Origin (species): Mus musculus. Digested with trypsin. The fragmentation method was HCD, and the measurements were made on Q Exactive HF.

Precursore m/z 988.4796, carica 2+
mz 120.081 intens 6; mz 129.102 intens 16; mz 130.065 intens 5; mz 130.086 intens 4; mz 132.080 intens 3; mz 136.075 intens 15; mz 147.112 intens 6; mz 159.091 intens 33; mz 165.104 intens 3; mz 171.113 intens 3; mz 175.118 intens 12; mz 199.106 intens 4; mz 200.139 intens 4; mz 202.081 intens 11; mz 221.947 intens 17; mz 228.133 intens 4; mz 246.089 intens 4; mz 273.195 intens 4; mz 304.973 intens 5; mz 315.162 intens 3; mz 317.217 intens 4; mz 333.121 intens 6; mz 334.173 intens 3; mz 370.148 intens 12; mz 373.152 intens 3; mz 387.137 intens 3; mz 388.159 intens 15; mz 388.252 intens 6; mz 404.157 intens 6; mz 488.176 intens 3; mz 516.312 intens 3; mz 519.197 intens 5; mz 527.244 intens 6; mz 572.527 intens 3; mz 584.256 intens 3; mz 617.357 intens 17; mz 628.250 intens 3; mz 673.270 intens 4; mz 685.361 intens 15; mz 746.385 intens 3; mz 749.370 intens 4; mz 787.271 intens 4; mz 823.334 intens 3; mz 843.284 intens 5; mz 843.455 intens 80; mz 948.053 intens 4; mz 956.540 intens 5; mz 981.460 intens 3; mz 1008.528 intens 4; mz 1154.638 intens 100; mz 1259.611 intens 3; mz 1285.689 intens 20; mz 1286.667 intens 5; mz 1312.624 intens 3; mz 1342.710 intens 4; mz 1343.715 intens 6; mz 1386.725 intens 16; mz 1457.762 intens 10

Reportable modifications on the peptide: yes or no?
Modifications to report: none.

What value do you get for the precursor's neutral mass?
Take the m/z, subtract 1.00728, multiply what remains by 2, and you get 1974.945 Da.

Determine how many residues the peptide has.
18 amino acid residues.

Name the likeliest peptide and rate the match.
WSNMATMPTLPETQAGIK
Probability correct: 99%

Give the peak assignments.
147.112: y1
317.217: y3
388.252: y4
516.312: y5
617.357: y6
843.455: y8
956.540: y9
1154.638: y11
1285.689: y12
1386.725: y13
1457.762: y14
388.159: b3
519.197: b4
129.102: y1-H2O
130.086: y1-NH3
370.148: b3-H2O
673.270: b6-H2O
171.113: int(GI)
199.106: int(PT)
202.081: int(SN)
246.089: int(NM)
333.121: int(SNM)
404.157: int(SNMA)
527.244: int(PETQA)
159.091: immonium W

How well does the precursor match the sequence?
With a calculated m/z of 988.4844, the error comes to -4.9 ppm.

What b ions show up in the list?
b3 and b4.